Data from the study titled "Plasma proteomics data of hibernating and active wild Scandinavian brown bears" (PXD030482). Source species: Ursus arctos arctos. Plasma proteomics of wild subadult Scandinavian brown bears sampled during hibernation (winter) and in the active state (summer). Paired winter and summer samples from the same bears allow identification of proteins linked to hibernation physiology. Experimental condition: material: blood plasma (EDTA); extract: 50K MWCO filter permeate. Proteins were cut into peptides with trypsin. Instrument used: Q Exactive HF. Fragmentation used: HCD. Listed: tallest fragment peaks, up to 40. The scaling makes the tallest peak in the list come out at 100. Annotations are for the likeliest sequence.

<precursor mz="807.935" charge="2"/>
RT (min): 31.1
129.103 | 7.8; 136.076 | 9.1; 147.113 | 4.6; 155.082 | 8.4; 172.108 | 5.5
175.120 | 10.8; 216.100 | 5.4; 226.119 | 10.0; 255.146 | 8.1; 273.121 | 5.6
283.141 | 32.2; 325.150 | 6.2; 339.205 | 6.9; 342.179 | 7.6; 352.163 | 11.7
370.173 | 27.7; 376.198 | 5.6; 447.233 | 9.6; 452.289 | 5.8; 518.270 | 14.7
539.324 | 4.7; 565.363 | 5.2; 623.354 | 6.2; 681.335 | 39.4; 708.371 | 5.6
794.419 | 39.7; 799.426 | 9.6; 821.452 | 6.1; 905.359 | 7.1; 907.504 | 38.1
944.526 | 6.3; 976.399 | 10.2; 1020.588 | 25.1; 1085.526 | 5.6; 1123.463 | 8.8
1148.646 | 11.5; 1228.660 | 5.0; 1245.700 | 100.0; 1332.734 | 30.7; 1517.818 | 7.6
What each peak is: y1 (175.12), y3 (376.20), y4 (447.23), y5 (518.27), y6 (681.34), y7 (794.42), y8 (907.50), y9 (1020.59), y10 (1148.65), y11 (1245.70), y11(2+) (623.35), y12 (1332.73), y14 (1517.82), b2 (155.08), b3 (283.14), b4 (370.17), b7 (708.37), b8 (821.45), b4-H2O (352.16), a3 (255.15), a4 (342.18), p-NH3(2+) (799.43), QS internal (216.10), PQ internal (226.12), GQS internal (273.12), PQL internal (339.21), PQLL internal (452.29), Y immonium (136.08)
Call: PGQSPQLLIYAASNR (prob. 99%)
Mods: none
Calculated mass: 1613.8526 Da
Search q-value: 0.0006
Neutral mass: 1613.855 Da
Order taken from the database: S13-N14